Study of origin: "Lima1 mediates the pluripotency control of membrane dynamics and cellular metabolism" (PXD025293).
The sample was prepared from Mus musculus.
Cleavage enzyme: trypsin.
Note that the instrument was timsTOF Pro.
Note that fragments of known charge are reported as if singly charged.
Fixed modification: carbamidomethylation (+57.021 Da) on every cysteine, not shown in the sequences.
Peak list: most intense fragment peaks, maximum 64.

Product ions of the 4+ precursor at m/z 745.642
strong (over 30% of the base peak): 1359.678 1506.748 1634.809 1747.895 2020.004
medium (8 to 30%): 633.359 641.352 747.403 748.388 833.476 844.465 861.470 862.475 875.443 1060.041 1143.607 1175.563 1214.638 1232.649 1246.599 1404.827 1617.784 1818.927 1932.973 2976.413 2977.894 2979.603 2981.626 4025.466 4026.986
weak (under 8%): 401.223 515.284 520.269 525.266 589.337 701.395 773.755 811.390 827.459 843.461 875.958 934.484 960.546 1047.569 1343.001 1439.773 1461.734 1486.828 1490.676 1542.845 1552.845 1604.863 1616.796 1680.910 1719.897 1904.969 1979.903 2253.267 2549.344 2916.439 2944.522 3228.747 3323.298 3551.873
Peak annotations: 1175.563 y9, 1246.599 y10, 1359.678 y11, 1506.748 y12, 1634.809 y13, 1747.895 y14, 1818.927 y15, 1932.973 y16, 2020.004 y17, 1060.041 y18(2+), 748.388 b6, 861.470 b7, 960.546 b8, 1047.569 b9, 1232.649 b11, 1616.796 y13-H2O, 1617.784 y13-NH3, 843.461 b7-H2O, 515.284 b9-H2O(2+), 1143.607 b10-H2O, 1214.638 b11-H2O, 833.476 a7, 862.475 b7 13C
Interpretation: EVKYDLLVSNAIQFLASVCERPHYK, 98%
Mods: only the fixed ones
Formula: C135H211N35O39S
Calculated monoisotopic mass: 2978.5324 Da
Intensity explained: 62%
Backbone bonds with an ion: 11 of 24
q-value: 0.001